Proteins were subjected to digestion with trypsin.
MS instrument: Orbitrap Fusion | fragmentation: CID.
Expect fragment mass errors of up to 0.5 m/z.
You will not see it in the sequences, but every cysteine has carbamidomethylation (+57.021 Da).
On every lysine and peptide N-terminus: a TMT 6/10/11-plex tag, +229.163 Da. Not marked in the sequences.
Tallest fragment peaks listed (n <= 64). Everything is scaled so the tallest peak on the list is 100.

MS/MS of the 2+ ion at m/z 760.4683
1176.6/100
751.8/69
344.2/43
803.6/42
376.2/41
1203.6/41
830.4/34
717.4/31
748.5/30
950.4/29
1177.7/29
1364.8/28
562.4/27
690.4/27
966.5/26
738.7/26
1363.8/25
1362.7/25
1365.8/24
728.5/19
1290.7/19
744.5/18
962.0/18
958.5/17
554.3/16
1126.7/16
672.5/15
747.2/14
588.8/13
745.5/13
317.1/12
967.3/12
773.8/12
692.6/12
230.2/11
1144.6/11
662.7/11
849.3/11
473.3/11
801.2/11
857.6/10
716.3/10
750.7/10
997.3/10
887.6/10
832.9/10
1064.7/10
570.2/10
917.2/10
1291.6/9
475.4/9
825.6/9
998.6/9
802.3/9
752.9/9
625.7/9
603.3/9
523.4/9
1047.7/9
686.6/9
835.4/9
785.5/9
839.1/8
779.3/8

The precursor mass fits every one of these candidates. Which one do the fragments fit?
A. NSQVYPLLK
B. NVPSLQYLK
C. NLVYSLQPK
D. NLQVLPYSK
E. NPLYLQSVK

The answer is E, NPLYLQSVK.

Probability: 99%
What each peak is: 376.2: y1 | 475.4: y2 | 562.4: y3 | 690.4: y4 | 803.6: y5 | 966.5: y6 | 1176.6: y8 | 344.2: b1 | 554.3: b3 | 717.4: b4 | 830.4: b5 | 958.5: b6 | 1144.6: b8 | 785.5: y5-H2O | 1126.7: b8-H2O | 751.8: precursor-H2O(2+) | 967.3: y6 13C | 1177.7: y8 13C